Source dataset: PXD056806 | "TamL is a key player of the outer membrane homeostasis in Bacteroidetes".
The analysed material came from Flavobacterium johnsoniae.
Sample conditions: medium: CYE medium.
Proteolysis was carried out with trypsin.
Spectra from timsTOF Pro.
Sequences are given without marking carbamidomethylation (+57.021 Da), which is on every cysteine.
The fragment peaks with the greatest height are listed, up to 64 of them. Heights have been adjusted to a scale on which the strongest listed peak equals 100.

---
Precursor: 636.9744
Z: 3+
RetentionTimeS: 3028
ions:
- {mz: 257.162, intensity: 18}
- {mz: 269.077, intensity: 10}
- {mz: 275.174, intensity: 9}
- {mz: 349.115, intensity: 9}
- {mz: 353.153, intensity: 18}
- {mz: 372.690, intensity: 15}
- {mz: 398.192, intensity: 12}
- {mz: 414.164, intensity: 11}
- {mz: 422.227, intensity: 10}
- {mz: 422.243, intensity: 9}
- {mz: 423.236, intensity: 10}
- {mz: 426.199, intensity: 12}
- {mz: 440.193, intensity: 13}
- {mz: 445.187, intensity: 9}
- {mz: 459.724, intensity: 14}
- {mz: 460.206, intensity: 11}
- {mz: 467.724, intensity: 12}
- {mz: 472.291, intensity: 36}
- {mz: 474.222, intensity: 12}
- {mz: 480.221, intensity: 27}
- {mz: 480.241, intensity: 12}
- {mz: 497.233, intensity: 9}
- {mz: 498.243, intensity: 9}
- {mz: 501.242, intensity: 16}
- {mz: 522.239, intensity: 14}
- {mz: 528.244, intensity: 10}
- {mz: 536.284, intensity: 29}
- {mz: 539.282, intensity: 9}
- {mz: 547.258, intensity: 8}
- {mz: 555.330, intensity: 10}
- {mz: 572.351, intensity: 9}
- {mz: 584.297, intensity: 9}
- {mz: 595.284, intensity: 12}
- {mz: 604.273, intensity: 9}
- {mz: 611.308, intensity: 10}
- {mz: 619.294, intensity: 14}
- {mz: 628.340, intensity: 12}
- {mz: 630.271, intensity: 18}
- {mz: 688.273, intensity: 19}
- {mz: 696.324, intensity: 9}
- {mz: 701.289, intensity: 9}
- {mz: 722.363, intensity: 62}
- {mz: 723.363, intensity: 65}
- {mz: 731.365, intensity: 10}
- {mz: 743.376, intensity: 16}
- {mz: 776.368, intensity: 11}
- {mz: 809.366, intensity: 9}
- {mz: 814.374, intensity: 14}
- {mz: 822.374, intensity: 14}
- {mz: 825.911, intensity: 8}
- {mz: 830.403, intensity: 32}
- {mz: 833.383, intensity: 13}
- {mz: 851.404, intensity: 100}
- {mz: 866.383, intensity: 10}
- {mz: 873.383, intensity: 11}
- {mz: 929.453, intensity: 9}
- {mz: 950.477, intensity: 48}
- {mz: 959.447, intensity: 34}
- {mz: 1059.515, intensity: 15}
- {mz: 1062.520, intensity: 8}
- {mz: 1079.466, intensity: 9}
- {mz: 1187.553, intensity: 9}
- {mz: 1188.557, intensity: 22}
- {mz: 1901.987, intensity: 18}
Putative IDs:
* SKNGLQDSEVEWNFQK (confidence 99%)
Modifications: none; Monoisotopic mass: 1907.9014 Da; Mass error: +0.0 ppm; Matched intensity: 43%
Marked peaks: 257.162 = y2-H2O, 275.174 = y2, 422.243 = y3, 426.199 = y6^2, 480.221 = b9^2, 536.284 = y4, 611.308 = b6-NH3, 628.340 = b6, 696.324 = y11-H2O^2, 722.363 = y5, 743.376 = b7, 809.366 = b14-NH3^2, 830.403 = b8, 833.383 = y6-H2O, 851.404 = y6, 873.383 = b15-NH3^2, 950.477 = y7, 959.447 = b9, 1187.553 = b11